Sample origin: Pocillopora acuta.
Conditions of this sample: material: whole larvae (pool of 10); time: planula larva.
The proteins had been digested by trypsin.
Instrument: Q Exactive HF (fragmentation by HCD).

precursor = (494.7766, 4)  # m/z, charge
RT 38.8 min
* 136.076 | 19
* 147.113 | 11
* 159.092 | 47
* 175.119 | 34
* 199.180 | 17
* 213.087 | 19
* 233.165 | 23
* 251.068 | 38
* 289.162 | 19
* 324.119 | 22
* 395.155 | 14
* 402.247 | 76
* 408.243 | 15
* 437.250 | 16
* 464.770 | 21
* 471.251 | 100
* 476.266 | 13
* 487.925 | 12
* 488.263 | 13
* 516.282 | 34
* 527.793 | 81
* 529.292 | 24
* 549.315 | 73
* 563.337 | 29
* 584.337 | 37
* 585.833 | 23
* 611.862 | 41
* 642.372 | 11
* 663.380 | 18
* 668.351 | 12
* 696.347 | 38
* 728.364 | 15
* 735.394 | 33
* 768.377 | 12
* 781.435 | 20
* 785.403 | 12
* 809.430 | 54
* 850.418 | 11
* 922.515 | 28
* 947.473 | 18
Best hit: FSRYAALLIGVAYGYRR
Match confidence: 90%
Not ruled out: none in contention
PTMs: none; Elemental formula: C93H142N26O22; Calculated mass: 1975.0792 Da; Precursor mass error: -1.0 ppm; Share of listed intensity explained: 39%; Residues whose order the peaks leave open: F1-A6, G10-V11, A12-R16
Peak annotations:
* 136.076 = Imm-Y
* 175.119 = y1
* 471.251 = y8++
* 527.793 = y9++
* 584.337 = y10++
* 668.351 = a6
* 696.347 = b6
* 768.377 = y6-NH3
* 781.435 = a7
* 785.403 = y6
* 809.430 = b7
* 922.515 = b8